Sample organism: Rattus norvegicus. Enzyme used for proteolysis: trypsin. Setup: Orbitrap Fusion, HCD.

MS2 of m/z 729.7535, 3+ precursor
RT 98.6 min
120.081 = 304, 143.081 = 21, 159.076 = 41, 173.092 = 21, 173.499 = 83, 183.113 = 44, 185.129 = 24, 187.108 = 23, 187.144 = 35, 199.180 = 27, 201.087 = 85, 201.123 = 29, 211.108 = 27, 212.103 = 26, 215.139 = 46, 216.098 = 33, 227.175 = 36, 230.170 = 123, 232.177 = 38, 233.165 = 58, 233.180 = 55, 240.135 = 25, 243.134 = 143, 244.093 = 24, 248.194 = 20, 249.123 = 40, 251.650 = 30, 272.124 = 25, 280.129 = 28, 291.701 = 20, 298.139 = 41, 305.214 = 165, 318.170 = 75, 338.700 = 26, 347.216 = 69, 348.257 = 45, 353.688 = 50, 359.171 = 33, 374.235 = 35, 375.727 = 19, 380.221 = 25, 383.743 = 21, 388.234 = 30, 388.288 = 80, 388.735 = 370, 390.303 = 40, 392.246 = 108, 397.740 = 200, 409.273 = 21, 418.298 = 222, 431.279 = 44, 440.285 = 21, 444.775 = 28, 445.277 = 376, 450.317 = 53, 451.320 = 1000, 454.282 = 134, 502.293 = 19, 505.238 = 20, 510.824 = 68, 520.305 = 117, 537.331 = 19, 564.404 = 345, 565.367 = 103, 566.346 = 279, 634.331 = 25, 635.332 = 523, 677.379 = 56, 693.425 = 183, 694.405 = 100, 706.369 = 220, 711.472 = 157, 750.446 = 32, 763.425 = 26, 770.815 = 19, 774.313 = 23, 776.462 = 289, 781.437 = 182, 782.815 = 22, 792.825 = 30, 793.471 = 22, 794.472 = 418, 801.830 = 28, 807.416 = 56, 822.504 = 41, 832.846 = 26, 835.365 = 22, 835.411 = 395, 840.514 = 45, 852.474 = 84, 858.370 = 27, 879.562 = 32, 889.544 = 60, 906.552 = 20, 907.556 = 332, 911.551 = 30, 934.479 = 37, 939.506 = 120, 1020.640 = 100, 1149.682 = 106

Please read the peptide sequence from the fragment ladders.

The precursor appears at m/z 729.7535 with charge 3+; its neutral mass is 2186.239 Da.

From a start of water plus a proton (19.018), the y ions read from the C-terminal end:
y1 451.320: +432.302 = K(+304.21)
y2 566.346: +115.026 = D
y3 694.405: +128.059 = Q
y4 781.437: +87.032 = S
y5 852.474: +71.037 = A
y6 939.506: +87.032 = S
Interval from the last y ion to the full peptide (MH+): 1247.74 = an unassigned stretch

Here is the b series, read from the N-terminus and starting from a proton (1.007):
b1 418.298: +417.291 = L/I with the terminal +304.21
b2 565.367: +147.069 = F
b3 693.425: +128.058 = Q
b4 794.472: +101.047 = T
b5 907.556: +113.084 = L/I
b6 1020.640: +113.084 = L/I
b7 1149.682: +129.042 = E

The complement of y 939.506 lies 99.07 from b 1149.682: V

Spectrum assigned to [TMTpro]-IFQTLLEVSASQDK[TMTpro] (calc. 2186.244 Da). The masses do not tell L from I, so that choice is not read from the ladders.

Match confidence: confident
What each peak is: y1+ at 451.320 | b4+ at 794.472 | b5+ at 907.556 | imm F at 120.081 | b4-H2O+ at 776.462 | y2+ at 566.346 | b1+ at 418.298 | b3+ at 693.425 | y4+ at 781.437 | tag ion at 305.214 | internal-LE at 243.134 | y6+ at 939.506 | b7+ at 1149.682 | b2+ at 565.367 | b6+ at 1020.640 | y3+ at 694.405 | y5+ at 852.474 | b5-H2O+ at 889.544 | y3-NH3+ at 677.379 | internal-TL at 215.139 | internal-SA at 159.076 | a1+ at 390.303 | internal-LL at 227.175 | internal-TL-CO at 187.144 | internal-SQ at 216.098 | a5+ at 879.562 | internal-LL-CO at 199.180 | y3-H2O++ at 338.700 | y4-H2O+ at 763.425 | internal-QD at 244.093 | internal-VS at 187.108